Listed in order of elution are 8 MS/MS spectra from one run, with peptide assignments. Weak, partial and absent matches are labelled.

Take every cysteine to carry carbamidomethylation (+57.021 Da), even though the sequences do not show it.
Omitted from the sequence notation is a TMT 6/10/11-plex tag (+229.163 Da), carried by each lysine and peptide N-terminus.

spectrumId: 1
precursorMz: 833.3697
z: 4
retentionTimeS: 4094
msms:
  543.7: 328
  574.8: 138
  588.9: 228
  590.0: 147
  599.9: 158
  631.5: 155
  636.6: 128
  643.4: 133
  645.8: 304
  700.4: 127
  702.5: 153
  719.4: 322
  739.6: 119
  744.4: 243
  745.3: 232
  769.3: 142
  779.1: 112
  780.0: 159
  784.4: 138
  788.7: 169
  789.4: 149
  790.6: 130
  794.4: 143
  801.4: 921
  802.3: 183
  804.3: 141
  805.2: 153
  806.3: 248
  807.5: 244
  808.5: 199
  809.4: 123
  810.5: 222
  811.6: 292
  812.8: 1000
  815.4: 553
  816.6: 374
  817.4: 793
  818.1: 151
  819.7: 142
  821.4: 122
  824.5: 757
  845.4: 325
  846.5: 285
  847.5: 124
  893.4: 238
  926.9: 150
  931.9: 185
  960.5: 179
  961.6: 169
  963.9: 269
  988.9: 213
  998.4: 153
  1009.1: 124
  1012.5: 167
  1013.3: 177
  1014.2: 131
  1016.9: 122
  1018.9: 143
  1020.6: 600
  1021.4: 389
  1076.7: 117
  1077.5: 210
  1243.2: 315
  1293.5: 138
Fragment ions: 588.9 is b8++; 643.4 is b3; 645.8 is b9++; 702.5 is b10++; 744.4 is b4; 788.7 is b12++; 845.4 is y7 or b5; 960.5 is y8; 1020.6 is y17++
Candidates:
1. LYHTTGNCINGDDCM(ox)FSHDPLTEETR picked at isotope +2 (low, 55%)
Observed mass: 3329.450 Da (M+2 peak)

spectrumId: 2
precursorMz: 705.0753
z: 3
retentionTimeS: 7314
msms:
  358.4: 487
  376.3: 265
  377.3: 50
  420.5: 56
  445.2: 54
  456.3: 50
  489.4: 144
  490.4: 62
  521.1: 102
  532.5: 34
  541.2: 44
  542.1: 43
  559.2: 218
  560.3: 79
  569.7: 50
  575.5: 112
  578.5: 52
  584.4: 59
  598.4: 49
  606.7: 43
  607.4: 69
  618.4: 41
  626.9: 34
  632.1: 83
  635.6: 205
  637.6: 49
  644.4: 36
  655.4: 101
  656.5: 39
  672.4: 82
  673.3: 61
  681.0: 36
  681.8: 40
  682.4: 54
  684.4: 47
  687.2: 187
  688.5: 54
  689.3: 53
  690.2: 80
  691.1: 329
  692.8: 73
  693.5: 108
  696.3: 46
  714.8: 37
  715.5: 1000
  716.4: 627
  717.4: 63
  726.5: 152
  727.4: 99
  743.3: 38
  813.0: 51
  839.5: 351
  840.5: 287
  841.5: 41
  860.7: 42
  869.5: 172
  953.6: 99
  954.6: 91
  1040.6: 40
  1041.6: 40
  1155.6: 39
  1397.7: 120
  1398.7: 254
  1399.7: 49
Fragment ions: 358.4 is y4++; 376.3 is y1; 377.3 is y1 iso1; 456.3 is b2; 489.4 is y2; 490.4 is y2 iso1; 521.1 is b8++; 578.5 is b9++; 584.4 is b3; 618.4 is y3; 635.6 is b11++; 655.4 is b4; 656.5 is b4 iso1; 715.5 is y4; 726.5 is b5; 839.5 is b6; 953.6 is b7; 1040.6 is b8; 1155.6 is b9; 1397.7 is b12
Candidates:
1. IIQAAINSDGGQPEIK picked at isotope +1 (high, 98%)
Matched intensity: 45%
Observed mass: 2112.204 Da (M+1 peak)

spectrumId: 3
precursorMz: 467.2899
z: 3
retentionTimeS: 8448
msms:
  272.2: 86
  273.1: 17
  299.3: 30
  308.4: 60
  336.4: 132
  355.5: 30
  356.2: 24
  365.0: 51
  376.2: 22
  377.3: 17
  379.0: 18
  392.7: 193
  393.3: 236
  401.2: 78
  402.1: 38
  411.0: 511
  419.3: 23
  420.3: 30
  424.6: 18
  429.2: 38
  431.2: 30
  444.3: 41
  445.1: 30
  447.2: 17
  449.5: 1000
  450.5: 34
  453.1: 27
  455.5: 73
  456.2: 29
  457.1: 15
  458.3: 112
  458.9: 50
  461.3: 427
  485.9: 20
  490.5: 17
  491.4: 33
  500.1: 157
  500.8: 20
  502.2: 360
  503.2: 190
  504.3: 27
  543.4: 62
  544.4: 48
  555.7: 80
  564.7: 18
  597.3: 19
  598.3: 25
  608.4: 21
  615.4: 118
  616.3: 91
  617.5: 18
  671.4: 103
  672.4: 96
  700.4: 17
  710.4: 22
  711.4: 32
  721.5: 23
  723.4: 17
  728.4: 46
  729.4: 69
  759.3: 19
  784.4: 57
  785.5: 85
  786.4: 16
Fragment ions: 272.2 is y2; 336.4 is b4++; 392.7 is b5++; 401.2 is y3; 444.3 is b2; 449.5 is b6++; 461.3 is precursor-H2O+++; 500.1 is b7++; 502.2 is y4; 543.4 is b3; 615.4 is y5; 671.4 is b4; 728.4 is y6; 784.4 is b5
Candidates:
1. TLVQILTEPR picked at isotope +1 (high, 99%)
Matched intensity: 52%
Observed mass: 1398.848 Da (M+1 peak)

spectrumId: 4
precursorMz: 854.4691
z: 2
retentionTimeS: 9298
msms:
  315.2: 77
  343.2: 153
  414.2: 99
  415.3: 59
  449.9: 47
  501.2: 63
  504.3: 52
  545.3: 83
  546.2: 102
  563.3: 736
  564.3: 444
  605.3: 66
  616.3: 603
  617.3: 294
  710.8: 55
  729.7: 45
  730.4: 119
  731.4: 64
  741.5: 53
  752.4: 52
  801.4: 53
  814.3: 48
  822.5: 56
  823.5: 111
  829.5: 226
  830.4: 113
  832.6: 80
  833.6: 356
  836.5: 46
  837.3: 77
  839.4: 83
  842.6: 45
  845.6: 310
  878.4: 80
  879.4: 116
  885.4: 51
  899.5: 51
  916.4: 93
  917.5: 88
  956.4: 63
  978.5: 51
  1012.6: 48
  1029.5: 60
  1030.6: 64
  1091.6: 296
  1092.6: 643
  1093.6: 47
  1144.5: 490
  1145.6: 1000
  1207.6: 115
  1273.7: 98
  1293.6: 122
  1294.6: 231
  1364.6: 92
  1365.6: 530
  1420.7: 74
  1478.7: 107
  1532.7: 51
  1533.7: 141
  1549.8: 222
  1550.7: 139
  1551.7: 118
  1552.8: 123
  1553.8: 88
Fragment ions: 315.2 is a1; 343.2 is b1; 414.2 is b2; 501.2 is b3; 546.2 is y4-H2O; 564.3 is y4; 616.3 is b4; 617.3 is b4 iso1; 730.4 is b5; 731.4 is b5 iso1; 801.4 is a6; 829.5 is b6; 830.4 is b6 iso1; 845.6 is precursor-H2O++; 879.4 is y7; 899.5 is b7-NH3; 916.4 is b7; 978.5 is y8; 1012.6 is b8-NH3; 1029.5 is b8; 1092.6 is y9; 1093.6 is y9 iso1; 1144.5 is b9; 1207.6 is y10; 1273.7 is b10; 1294.6 is y11; 1365.6 is y12; 1420.7 is b11; 1533.7 is b12
Candidates:
1. LASDNVSIDQ(deam)FLR (low, 60%)
2. LASDN(deam)VSIDQFLR (very low, 20%)
3. LASDNVSIDQFLR picked at isotope +1 (very low, 10%)
The 1 Da shift has two readings: isotope or deamidation.
Observed mass: 1706.924 Da

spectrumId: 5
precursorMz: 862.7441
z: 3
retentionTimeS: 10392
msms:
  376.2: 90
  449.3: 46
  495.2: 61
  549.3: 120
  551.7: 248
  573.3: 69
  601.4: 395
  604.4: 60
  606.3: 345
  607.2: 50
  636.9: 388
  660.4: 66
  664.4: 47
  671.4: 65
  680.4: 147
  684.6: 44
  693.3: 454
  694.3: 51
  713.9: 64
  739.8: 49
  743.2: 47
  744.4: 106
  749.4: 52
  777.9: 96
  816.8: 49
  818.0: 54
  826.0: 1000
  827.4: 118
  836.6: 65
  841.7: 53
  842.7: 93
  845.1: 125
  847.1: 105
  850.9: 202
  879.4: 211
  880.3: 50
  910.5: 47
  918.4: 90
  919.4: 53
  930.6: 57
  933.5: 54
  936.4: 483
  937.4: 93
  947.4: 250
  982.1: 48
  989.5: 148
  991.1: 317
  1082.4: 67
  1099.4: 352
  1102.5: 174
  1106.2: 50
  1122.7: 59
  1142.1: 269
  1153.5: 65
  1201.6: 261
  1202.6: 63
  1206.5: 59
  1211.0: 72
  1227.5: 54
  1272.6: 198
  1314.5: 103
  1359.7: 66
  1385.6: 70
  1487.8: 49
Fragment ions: none
Candidates: not identified
Observed mass: 2585.210 Da

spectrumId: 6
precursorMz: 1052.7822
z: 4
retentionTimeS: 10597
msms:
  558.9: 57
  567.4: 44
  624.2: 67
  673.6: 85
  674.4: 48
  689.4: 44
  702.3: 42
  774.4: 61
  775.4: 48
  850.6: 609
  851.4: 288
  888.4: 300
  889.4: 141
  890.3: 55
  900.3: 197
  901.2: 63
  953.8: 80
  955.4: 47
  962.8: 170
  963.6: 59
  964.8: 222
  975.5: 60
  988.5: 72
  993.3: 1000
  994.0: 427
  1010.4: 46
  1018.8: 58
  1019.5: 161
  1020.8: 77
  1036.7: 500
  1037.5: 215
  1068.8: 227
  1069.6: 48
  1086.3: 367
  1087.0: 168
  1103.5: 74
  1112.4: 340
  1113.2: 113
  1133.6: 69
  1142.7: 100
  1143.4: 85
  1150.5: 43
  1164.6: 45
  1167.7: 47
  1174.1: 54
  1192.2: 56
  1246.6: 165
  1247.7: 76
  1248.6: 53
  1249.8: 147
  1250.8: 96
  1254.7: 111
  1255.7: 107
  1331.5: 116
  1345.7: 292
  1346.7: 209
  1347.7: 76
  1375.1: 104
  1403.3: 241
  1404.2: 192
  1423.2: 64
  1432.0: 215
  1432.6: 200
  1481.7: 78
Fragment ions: 674.4 is b4; 689.4 is y4; 850.6 is y13++; 888.4 is b6; 889.4 is b6 iso1; 964.8 is y15++; 975.5 is b7; 993.3 is y16++; 1019.5 is b18++ or y27-H2O+++; 1036.7 is y17++; 1068.8 is b19++; 1086.3 is y18++; 1112.4 is b20++; 1133.6 is b9; 1142.7 is y19++; 1167.7 is y9-NH3; 1192.2 is y20++; 1246.6 is b10; 1247.7 is b10 iso1; 1249.8 is y21++; 1254.7 is b23++; 1331.5 is y22++; 1345.7 is b11; 1346.7 is b11 iso1; 1375.1 is y23++; 1403.3 is y24++; 1432.0 is y25++
Candidates:
1. VEDTTISTGLVGGSYDVLVSGEVPECEVAHTSPSEK picked at isotope +1 (high, 99%)
Matched intensity: 61%
Observed mass: 4207.100 Da (M+1 peak)

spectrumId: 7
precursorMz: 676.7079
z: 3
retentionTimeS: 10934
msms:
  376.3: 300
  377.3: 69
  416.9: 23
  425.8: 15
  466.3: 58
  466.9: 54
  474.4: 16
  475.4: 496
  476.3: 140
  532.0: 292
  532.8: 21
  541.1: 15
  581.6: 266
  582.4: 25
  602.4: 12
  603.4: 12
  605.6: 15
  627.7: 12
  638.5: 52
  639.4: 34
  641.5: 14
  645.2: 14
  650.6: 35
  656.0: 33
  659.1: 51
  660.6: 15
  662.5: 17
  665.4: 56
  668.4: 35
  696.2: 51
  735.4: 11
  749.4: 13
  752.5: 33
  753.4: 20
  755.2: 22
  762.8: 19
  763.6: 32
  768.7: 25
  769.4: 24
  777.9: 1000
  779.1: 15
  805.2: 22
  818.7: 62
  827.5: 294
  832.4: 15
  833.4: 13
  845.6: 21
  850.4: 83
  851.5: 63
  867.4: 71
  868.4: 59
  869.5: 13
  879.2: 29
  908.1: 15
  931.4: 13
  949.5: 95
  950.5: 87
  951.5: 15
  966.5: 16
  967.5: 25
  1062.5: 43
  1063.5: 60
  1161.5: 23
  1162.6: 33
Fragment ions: 376.3 is y1; 377.3 is y1 iso1; 466.3 is b7-H2O++; 475.4 is y2; 476.3 is y2 iso1; 532.0 is b8++; 581.6 is b9++; 638.5 is y3; 752.5 is y4; 753.4 is y4 iso1; 777.9 is y12++ or b12++; 850.4 is b6; 867.4 is y5; 949.5 is b7; 1062.5 is b8; 1161.5 is b9
Candidates:
1. EN(deam)GAFTVLVDNYVK (fairly high, 90%)
Matched intensity: 66%
Observed mass: 2027.102 Da

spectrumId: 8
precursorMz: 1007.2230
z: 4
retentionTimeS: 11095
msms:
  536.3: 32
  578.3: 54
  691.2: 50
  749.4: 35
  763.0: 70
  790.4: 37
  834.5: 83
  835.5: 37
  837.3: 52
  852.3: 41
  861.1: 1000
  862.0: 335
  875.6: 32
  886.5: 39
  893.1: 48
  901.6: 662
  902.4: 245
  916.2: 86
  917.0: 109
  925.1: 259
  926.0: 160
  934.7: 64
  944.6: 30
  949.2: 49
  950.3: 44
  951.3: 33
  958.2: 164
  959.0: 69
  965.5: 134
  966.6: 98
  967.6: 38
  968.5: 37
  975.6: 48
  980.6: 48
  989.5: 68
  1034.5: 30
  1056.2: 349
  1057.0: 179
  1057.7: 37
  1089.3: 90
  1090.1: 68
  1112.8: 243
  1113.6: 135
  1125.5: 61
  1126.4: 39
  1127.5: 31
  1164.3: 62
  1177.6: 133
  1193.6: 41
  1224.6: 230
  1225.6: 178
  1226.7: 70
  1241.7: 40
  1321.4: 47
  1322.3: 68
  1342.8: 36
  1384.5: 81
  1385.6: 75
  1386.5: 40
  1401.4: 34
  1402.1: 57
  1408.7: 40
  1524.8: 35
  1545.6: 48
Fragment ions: 536.3 is y2; 749.4 is y4; 834.5 is b5; 835.5 is b5 iso1; 861.1 is y12++; 886.5 is y5; 901.6 is b12++; 925.1 is y13++; 958.2 is b13++; 965.5 is b6; 966.6 is b6 iso1; 1056.2 is y15++; 1089.3 is b15++; 1112.8 is y16++; 1125.5 is b7; 1126.4 is b7 iso1; 1193.6 is y7; 1224.6 is b8; 1225.6 is b8 iso1; 1321.4 is y19++; 1384.5 is b9; 1385.6 is b9 iso1; 1401.4 is y20++; 1524.8 is y10
Candidates:
1. LEQSFMCVCCQELVYQPVTTECFHNVCK picked at isotope +1 (high, 98%)
Matched intensity: 58%
Observed mass: 4024.863 Da (M+1 peak)

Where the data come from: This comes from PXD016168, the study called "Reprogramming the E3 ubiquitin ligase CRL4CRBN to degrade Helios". Species of origin: Homo sapiens. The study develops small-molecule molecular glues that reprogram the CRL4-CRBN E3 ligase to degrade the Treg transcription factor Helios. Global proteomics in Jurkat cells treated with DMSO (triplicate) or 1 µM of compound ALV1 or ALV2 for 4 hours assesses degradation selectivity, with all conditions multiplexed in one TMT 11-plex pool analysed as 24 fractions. Recorded for this sample: run type: fraction series; strain: Jurkat; material: cells; health: T-cell acute lymphoblastic leukemia cell line; time: 4 hours; tmt channels: vehicle (DMSO) x3, ALV1 1 µM, ALV2 1 µM; fraction: 5. Enzyme: trypsin. Instrument = Orbitrap Fusion Lumos; fragmentation = CID. Low-resolution MS/MS; allow 0.5 m/z on fragment masses.